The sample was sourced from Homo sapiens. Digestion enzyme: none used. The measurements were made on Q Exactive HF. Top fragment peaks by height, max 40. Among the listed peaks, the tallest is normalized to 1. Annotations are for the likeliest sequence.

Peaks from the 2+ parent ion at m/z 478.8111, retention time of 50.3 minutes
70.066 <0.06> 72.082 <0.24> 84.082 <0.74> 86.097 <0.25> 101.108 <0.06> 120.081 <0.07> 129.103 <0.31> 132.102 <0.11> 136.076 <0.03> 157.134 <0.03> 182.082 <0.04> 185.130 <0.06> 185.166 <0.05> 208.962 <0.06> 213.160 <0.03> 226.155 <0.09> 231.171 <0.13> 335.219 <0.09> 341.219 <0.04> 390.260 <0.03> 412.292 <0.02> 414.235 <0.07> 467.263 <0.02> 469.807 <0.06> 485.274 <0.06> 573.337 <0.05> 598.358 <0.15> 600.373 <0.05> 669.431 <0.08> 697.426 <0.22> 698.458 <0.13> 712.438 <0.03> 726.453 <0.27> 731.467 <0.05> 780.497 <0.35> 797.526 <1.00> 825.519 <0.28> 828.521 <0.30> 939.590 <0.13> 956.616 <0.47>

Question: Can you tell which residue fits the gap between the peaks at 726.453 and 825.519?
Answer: Here the gap is 99.066, a match for valine (V) with its residue mass of 99.068.

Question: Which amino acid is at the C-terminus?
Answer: Leucine or isoleucine [L/I].

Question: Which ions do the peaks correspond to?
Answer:
132.10,y1 +L
231.17,y2 +V
731.47,y7
828.52,y8 +P
226.16,b2 +KP
414.24,b4 +ST
726.45,b7 +KAL
825.52,b8 +V
213.16,y2-18
101.11,a1
698.46,a7
797.53,a8
469.81,prec-18^2+
956.62,prec
412.29,int KALV
485.27,int PSTKA
598.36,int PSTKAL
70.07,imm(P)
72.08,imm(V)
84.08,imm(K-17)
86.10,imm(L/I)

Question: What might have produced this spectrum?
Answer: KPSTKALVL
Confidence: 0.95

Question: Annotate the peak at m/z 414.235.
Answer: m/z 414.235 represents b4, namely the first 4 residues (KPST), charge 1+.